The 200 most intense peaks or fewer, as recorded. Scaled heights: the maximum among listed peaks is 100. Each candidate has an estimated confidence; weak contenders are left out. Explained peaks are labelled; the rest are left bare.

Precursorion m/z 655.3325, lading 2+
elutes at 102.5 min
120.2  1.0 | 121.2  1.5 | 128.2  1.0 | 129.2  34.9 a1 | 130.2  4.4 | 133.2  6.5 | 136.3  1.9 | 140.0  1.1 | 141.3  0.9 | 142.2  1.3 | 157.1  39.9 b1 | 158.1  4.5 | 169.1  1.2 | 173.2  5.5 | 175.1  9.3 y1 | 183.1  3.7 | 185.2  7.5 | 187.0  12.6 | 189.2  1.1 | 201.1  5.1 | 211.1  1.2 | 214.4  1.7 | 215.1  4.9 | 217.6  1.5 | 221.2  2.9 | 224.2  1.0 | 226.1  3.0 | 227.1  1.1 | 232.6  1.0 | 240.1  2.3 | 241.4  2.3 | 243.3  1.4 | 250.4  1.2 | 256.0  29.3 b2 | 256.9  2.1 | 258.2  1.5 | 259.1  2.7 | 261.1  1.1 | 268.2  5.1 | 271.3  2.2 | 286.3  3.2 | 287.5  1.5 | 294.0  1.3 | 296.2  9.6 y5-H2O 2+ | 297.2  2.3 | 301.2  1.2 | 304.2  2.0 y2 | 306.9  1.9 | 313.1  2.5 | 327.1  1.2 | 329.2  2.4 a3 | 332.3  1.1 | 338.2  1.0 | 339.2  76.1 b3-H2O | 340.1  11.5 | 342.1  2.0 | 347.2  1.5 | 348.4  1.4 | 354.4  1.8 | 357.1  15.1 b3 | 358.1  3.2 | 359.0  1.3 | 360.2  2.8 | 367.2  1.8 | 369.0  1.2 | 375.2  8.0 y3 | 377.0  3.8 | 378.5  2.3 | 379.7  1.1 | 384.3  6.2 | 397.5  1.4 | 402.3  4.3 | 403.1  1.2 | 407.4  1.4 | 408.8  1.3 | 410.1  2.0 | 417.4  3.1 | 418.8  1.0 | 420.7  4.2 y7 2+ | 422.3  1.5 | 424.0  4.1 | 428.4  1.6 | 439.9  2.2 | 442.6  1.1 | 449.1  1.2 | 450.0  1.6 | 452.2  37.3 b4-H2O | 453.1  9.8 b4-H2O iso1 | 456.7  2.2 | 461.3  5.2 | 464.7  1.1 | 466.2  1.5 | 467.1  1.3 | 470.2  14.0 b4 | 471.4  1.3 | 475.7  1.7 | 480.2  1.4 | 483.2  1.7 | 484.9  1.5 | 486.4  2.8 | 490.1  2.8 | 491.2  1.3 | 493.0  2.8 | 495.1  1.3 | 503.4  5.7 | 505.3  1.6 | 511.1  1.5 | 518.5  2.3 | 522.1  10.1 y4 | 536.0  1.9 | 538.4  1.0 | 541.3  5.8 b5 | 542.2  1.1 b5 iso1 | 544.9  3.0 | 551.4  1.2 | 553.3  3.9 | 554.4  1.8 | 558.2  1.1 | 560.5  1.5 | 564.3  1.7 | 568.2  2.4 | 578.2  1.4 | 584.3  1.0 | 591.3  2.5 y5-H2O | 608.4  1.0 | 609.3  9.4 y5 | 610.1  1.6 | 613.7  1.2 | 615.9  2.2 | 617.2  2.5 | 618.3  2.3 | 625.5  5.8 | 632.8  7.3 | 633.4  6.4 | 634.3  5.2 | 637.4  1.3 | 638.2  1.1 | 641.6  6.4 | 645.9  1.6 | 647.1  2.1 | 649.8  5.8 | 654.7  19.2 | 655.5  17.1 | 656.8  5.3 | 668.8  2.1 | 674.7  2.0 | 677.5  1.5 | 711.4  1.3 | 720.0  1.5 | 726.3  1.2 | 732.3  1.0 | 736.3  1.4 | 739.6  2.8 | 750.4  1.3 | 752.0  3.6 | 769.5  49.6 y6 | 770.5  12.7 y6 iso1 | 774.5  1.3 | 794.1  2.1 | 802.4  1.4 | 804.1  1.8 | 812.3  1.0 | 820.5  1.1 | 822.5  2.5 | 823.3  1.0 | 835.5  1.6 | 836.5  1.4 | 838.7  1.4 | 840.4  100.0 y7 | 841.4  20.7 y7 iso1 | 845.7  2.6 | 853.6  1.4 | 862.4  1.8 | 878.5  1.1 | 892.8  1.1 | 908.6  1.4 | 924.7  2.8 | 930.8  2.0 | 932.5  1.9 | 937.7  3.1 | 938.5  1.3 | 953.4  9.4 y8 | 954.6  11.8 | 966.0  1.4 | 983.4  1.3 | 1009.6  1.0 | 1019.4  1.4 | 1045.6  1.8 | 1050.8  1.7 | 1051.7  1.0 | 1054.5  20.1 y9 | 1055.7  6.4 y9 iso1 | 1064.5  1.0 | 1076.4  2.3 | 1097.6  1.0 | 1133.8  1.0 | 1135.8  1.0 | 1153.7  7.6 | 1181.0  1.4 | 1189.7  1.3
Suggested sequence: (+43.01)-IVTIAC(+57.02)SFAER (highly likely, 90%)
Elemental formula: C56H92N16O18S; Precursor error: +0.6 ppm; Share of listed intensity explained: 55%; Bond coverage: 10 of 10; Order taken from the database: none

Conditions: Sample organism: Methylorubrum extorquens PA1. The sample: strain: PA1; material: bacterial cells. The protease used was trypsin. Instrument used: Orbitrap Fusion. Fragmentation used: HCD. Expect fragment mass errors of up to 0.5 m/z.